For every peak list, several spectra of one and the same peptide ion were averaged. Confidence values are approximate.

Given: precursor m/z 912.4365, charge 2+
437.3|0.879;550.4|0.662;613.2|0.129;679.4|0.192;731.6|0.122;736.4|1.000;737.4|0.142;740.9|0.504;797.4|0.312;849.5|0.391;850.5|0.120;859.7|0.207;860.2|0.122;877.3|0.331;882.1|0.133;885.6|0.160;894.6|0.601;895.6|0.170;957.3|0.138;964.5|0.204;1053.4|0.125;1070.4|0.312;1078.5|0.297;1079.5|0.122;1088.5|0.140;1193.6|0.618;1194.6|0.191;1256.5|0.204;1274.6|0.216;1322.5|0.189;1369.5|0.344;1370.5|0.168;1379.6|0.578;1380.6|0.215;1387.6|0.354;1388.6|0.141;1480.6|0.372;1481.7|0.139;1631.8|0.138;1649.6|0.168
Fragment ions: 437.3 [y3 +YVR] | 550.4 [y4 +I] | 679.4 [y5 +E] | 736.4 [y6 +G] | 849.5 [y7 +L] | 964.5 [y8 +D] | 1078.5 [y9 +N] | 1193.6 [y10 +D] | 1322.5 [y11 +E] | 1379.6 [y12 +G] | 1480.6 [y13 +T] | 740.9 [y13²⁺] | 797.4 [y14²⁺ +I] | 1088.5 [b10] | 1274.6 [b12 +GE] | 1387.6 [b13 +I] | 613.2 [b6-H2O] | 957.3 [b9-H2O] | 1070.4 [b10-H2O] | 1256.5 [b12-H2O] | 1631.8 [b15-H2O] | 737.4 [y6 isotope] | 850.5 [y7 isotope] | 1079.5 [y9 isotope] | 1194.6 [y10 isotope] | 1380.6 [y12 isotope] | 1388.6 [b13 isotope] | 1481.7 [y13 isotope]
Best candidate: ETITGEDNDLGEIYVR
Est. probability: 0.99
Lower-ranked matches: none in contention
Chemical formula: C77H122N20O31; Calculated monoisotopic mass: 1822.8585 Da; Backbone bonds with an ion: 12 of 15; Protein match: Dolichyl-diphosphooligosaccharide--protein glycosyltransferase subunit 1 (ost1, Q10176); Residues: 190-205; Protein's organism: Schizosaccharomyces pombe; Residues the ladder does not order: E1-T2, Y14-R16

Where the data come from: The material is from Schizosaccharomyces pombe. Precursors were fragmented using CID. Fragment tolerance: 0.5 m/z.